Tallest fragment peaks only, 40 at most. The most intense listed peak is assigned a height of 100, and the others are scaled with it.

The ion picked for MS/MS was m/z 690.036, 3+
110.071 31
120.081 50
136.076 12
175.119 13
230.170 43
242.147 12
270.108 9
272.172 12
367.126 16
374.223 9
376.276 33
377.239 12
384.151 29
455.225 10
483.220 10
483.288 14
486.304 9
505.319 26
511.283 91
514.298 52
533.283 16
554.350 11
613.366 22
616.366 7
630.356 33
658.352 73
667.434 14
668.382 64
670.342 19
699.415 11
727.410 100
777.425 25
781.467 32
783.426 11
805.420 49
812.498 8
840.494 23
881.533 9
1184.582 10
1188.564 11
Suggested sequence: (tmt)-GSHFFPGNN(deam)VIYEK(tmt) 0.50 / (tmt)-GSHFFPGN(deam)NVIYEK(tmt) 0.45
Protein: Protein POF1B (POF1B, Q8WVV4)
Fragment ions under the best match: 110.071 = immonium H, 120.081 = immonium F, 136.076 = immonium Y, 230.170 = tag ion, 374.223 = b2, 376.276 = y1, 384.151 = PGNN(deam) internal, 483.220 = PGNN(deam)V internal, 483.288 = a3, 505.319 = y2, 511.283 = b3, 630.356 = a4, 658.352 = b4, 668.382 = y3, 777.425 = a5, 781.467 = y4, 805.420 = b5, 1188.564 = b9

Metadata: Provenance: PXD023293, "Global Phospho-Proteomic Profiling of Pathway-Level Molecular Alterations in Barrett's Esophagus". Sampled organism(s): Homo sapiens. Conditions of this sample: material: esophageal biopsy; multiplexed: Barrett's esophagus, paired adjacent normal and non-Barrett's control biopsies. Protein digestion was performed with trypsin. The experiment used Q Exactive HF-X as its mass spectrometer. Where isotope peaks gave a fragment's charge, it was converted to its singly charged m/z.